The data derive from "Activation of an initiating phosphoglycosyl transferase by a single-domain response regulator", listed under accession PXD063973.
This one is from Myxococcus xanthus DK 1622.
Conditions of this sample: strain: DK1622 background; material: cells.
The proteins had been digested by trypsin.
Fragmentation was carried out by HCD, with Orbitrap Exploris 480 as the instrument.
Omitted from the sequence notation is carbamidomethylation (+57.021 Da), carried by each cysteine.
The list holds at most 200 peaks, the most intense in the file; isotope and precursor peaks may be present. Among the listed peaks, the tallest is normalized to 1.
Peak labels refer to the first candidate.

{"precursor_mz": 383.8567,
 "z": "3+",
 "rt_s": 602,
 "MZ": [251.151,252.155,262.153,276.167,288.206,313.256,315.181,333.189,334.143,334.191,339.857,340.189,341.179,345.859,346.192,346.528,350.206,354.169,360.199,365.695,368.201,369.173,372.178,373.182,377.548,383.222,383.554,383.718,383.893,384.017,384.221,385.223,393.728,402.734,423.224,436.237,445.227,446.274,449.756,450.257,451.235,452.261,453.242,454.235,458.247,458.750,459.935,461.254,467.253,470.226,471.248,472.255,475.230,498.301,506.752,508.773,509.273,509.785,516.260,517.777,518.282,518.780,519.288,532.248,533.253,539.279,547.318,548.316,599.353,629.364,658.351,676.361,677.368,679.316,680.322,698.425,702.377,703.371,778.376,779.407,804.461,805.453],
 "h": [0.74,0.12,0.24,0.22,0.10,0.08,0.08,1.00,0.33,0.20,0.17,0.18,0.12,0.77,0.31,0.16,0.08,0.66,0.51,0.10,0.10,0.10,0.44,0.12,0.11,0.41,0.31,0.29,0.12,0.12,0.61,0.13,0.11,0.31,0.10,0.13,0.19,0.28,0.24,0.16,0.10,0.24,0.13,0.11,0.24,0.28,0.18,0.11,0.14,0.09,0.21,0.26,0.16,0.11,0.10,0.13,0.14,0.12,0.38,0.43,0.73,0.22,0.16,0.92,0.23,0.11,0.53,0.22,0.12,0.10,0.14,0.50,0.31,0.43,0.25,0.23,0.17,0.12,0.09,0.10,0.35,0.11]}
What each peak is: y3 +GQR 360.20 | y4 +D 475.23 | y5 +G 532.25 | y6 +F 679.32 | y9^2 +PHV 506.75 | b3 +HPH 372.18 | b4 +V 471.25 | b3-H2O 354.17 | b3 iso1 373.18 | y5 iso1 533.25 | y6 iso1 680.32
Best match: HPHVFGDGQR (confidence 0.99)
PTMs: none | Calculated mass: 1148.5475 Da | Share of listed intensity explained: 20% | Cleavages seen: 6 of 9 | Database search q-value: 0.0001 | Organism: Myxococcus xanthus | Precursor neutral mass: 1148.548 Da | Order not shown by the fragments: P2-H3, G8-R10
Probable co-eluting peptide: LTEKETLASR/3 at m/z 383.22, with y2 262.15 | y3 333.19 | y4 446.27 | y5 547.32 | y6 676.36 | y7 804.46